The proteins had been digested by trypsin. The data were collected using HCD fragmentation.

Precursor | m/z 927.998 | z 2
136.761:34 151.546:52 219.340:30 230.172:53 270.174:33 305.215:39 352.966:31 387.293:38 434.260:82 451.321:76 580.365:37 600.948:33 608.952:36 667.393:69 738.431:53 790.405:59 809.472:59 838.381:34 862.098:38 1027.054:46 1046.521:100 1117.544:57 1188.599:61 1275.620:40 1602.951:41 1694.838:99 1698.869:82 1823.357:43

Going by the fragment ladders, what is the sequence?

Given a precursor m/z of 927.998 and a charge of 2+, the neutral mass equals 1853.981 Da.

y ions in order from the C-terminus, measured from water plus a proton (19.018):
y1 451.321: +432.303 = K(+304.21)
y2 580.365: +129.044 = E
y3 667.393: +87.028 = S
y4 738.431: +71.038 = A
y5 809.472: +71.041 = A
Delta mass, final y ion to intact peptide (MH+): 1045.52 = a gap of unknown composition

Stepping through the b ions from the N-terminus, beginning from a proton (1.007):
b1 434.260: +433.253 = E with the terminal +304.21
b 790.405: +356.145 = a gap of unknown composition
b 1046.521: +256.116 = possibly Q + Q
b 1117.544: +71.023 = A
b 1188.599: +71.055 = A
b 1275.620: +87.021 = S
Beyond the last b ion, up to the whole peptide (MH+, less water): 561.36 = a gap (could be E + K(+304.21), in either order)

Putting the steps together: (tmtpro)-E<gap 356.145><gap 256.116>AASEK(tmtpro). This is not a full sequence.

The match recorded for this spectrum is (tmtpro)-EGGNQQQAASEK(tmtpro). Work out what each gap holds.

GGNQ accounts for the 356.145 gap (calc. 356.144).
QQ accounts for the 256.116 gap (calc. 256.117).
Calculated mass 1853.973 Da; observed 1853.981 Da.

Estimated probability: 99%
What each peak is:
305.215	intact tag
434.260	b1
451.321	y1
580.365	y2
667.393	y3
738.431	y4
790.405	b5
809.472	y5
1046.521	b7
1117.544	b8
1188.599	b9
1275.620	b10